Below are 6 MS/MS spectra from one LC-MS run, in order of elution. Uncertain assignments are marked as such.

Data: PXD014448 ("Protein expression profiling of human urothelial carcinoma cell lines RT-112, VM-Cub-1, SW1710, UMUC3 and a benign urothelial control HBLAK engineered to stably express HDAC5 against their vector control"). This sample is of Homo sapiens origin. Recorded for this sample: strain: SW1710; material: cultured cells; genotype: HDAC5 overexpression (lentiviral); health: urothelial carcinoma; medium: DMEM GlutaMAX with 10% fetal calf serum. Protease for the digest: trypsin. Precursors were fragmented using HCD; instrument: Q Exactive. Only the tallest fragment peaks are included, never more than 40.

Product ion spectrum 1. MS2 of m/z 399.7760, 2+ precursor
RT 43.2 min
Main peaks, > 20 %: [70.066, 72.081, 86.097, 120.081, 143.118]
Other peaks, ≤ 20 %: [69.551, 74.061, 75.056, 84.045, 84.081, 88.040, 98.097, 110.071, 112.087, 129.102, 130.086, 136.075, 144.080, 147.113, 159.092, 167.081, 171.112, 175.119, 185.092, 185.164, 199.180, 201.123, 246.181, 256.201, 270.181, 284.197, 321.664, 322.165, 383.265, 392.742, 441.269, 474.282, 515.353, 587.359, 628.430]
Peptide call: (+57.02)-ILVAVVK
Estimated confidence: 45%
Fragment matches: 147.113: y1; 246.181: y2; 515.353: y5; 628.430: y6; 171.112: b1; 284.197: b2; 383.265: b3; 129.102: y1-H2O; 130.086: y1-NH3; 143.118: a1; 256.201: a2; 270.181: internal VAV; 72.081: Imm-V; 84.081: Imm-K-NH3; 86.097: Imm-L/I

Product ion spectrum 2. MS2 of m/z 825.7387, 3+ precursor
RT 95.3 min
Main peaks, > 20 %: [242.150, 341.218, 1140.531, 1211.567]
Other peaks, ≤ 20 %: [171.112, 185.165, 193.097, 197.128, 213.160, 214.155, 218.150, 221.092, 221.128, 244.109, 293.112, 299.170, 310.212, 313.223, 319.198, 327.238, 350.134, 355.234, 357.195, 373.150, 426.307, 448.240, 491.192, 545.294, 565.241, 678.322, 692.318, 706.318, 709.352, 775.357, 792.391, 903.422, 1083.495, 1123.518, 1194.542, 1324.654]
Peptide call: none found

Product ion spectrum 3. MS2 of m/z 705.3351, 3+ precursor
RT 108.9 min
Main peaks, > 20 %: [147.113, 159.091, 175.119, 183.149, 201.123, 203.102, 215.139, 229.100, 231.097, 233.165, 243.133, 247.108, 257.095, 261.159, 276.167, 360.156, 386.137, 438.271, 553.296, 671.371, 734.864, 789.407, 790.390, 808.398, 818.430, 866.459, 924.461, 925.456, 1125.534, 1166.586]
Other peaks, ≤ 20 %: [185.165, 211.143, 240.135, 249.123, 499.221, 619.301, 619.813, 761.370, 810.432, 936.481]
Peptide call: DGPC(+57.02)IYNNLEFGIDLDTR selected as M+2
Estimated confidence: 80%
Fragment matches: 175.119: y1; 276.167: y2; 619.301: y5; 789.407: y7; 936.481: y8

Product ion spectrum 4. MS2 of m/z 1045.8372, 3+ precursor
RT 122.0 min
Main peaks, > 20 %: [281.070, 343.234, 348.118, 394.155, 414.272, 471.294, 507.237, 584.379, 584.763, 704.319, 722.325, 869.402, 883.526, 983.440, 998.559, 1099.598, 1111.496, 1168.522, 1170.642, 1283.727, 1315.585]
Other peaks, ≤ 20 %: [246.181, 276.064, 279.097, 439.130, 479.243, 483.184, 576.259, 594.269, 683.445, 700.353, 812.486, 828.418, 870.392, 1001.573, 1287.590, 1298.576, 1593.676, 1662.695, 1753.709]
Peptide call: C(+39.99)HIISQFNQGFYDC(+57.02)VIATDAEVLGAPVK
Estimated confidence: 75%
Fragment matches: 246.181: y2; 343.234: y3; 414.272: y4; 471.294: y5; 584.379: y6; 683.445: y7; 812.486: y8; 883.526: y9; 998.559: y10; 1099.598: y11; 1170.642: y12; 1283.727: y13; 281.070: b2; 394.155: b3; 507.237: b4; 594.269: b5; 722.325: b6; 869.402: b7; 983.440: b8; 1111.496: b9; 1168.522: b10; 584.763: b10++; 1315.585: b11; 1593.676: b13; 1753.709: b14; 576.259: b5-H2O; 704.319: b6-H2O; 1298.576: b11-NH3; 479.243: a4; 1287.590: a11; 276.064: internal DC(+57.02); 279.097: internal YD; 439.130: internal YDC(+57.02)

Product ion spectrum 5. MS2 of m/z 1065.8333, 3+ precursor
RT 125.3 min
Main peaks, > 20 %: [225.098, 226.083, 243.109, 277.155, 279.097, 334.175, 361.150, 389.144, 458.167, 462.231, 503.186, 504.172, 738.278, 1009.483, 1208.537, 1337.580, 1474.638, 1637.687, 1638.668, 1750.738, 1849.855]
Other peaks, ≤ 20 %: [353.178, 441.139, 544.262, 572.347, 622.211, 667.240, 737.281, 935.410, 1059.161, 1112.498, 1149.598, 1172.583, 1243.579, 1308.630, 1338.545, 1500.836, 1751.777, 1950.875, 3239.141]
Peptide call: QNYDYAVYLLTVLYHESWNTEEWEK selected as M+2
Estimated confidence: 90%
Modified residues: none; Calculated monoisotopic mass: 3192.4716 Da; From protein: Small ribosomal subunit protein mS35 (MRPS35, P82673); Residues whose order the peaks leave open: Q1-N2, Y3-L10, S17-W18, N19-E22, W23-K25
Fragment matches: 462.231: y3; 935.410: y7; 1208.537: y9; 1337.580: y10; 1474.638: y11; 1637.687: y12; 1750.738: y13; 1849.855: y14; 1950.875: y15; 243.109: b2; 1243.579: b10; 225.098: b2-H2O; 226.083: b2-NH3; 389.144: b3-NH3; 503.186: b4-H2O; 504.172: b4-NH3; 667.240: b5-NH3; 737.281: b6-H2O; 738.278: b6-NH3; 1112.498: b9-H2O; 1059.161: precursor-H2O+++; 277.155: internal YL; 279.097: internal YD; 334.175: internal YAV

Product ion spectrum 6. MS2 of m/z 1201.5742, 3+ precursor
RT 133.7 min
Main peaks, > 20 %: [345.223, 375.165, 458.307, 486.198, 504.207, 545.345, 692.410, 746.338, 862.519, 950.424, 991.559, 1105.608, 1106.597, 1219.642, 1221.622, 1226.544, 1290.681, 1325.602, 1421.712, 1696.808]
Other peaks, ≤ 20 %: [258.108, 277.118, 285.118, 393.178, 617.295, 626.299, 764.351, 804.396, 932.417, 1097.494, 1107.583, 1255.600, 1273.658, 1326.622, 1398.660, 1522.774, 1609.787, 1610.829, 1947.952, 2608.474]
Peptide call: EAGYTIEWFEVISQSYSSTMANNEGLFSLVAR selected as M+3
Estimated confidence: 95%
Modified residues: none; Calculated monoisotopic mass: 3598.6926 Da; From protein: Nicotinamide N-methyltransferase (NNMT, P40261); Residues whose order the peaks leave open: E1-G3, Y4-E7, I12-Y16, G25-L26, V30-R32
Fragment matches: 345.223: y3; 458.307: y4; 545.345: y5; 692.410: y6; 862.519: y8; 991.559: y9; 1105.608: y10; 1219.642: y11; 1290.681: y12; 1421.712: y13; 1522.774: y14; 1609.787: y15; 1696.808: y16; 258.108: b3; 764.351: b7; 950.424: b8; 1097.494: b9; 1226.544: b10; 1325.602: b11; 1273.658: y12-NH3; 504.207: b5-H2O; 617.295: b6-H2O; 746.338: b7-H2O; 932.417: b8-H2O; 277.118: internal FE; 393.178: internal AGYT